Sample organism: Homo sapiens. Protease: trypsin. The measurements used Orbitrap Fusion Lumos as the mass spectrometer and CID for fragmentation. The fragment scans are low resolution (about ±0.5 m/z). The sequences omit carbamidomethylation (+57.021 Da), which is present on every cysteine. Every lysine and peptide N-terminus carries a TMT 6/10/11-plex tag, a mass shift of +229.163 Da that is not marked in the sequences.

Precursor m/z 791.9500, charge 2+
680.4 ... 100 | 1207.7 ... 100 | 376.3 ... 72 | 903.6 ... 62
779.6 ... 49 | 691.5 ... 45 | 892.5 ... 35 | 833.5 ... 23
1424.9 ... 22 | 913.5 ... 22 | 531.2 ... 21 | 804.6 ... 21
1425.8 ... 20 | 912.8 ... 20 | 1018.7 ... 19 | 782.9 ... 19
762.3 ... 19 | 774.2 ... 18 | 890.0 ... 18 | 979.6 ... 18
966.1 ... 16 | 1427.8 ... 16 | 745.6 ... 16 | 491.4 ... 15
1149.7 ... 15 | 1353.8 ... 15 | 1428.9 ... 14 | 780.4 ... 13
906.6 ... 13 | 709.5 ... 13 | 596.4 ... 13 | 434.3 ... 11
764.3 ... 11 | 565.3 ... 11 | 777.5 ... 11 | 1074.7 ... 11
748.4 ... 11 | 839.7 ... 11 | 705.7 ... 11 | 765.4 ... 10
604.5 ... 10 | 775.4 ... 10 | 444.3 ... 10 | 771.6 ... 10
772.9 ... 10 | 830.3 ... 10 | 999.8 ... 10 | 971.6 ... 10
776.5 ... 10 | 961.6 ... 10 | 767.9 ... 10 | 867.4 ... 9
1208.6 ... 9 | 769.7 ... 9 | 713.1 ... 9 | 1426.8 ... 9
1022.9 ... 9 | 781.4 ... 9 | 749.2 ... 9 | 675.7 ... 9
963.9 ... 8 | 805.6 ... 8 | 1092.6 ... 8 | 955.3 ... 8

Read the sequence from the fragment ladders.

From precursor m/z 791.9500 and charge 2+, the neutral mass comes to 1581.885 Da.

y series, C-terminal end first, starting from the mass of water plus a proton (19.018):
y1 376.3: +357.3 = K(+229.16)
y2 491.4: +115.1 = D
y3 604.5: +113.1 = L/I
y4 691.5: +87.0 = S
y5 804.6: +113.1 = L/I
y6 903.6: +99.0 = V
y7 1018.7: +115.1 = D
y8 1149.7: +131.0 = M
Step from the final y ion to the whole peptide (MH+): 433.2 = a gap consistent with F + G, or G + M(+15.99), after taking off the terminal +229.16

From a start of one proton (1.007), the b ions read from the N-terminal end:
b2 434.3: +433.3 = a gap consistent with F + G, or G + M(+15.99), after taking off the terminal +229.16
b3 565.3: +131.0 = M
b4 680.4: +115.1 = D
b5 779.6: +99.2 = V
b6 892.5: +112.9 = L/I
b7 979.6: +87.1 = S
b8 1092.6: +113.0 = L/I
b9 1207.7: +115.1 = D
The gap from the last b ion to the whole peptide (MH+, less water) is 357.2, which corresponds to K(+229.16)

What the steps support is <gap 433.3>MDVLSLDK; they leave the rest open. L = Leu or Ile.

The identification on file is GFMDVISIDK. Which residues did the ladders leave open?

[TMT6plex]-GF weighs 433.253, for the gap of 433.3.
Peptide mass: 1581.884 Da (calculated).

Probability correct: 0.99
Identified fragments:
376.3,y1
491.4,y2
604.5,y3
691.5,y4
804.6,y5
903.6,y6
1018.7,y7
1149.7,y8
434.3,b2
565.3,b3
680.4,b4
779.6,b5
892.5,b6
979.6,b7
1092.6,b8
1207.7,b9
961.6,b7-18
1074.7,b8-18
782.9,precursor-18^2
805.6,y5 iso1
1208.6,b9 iso1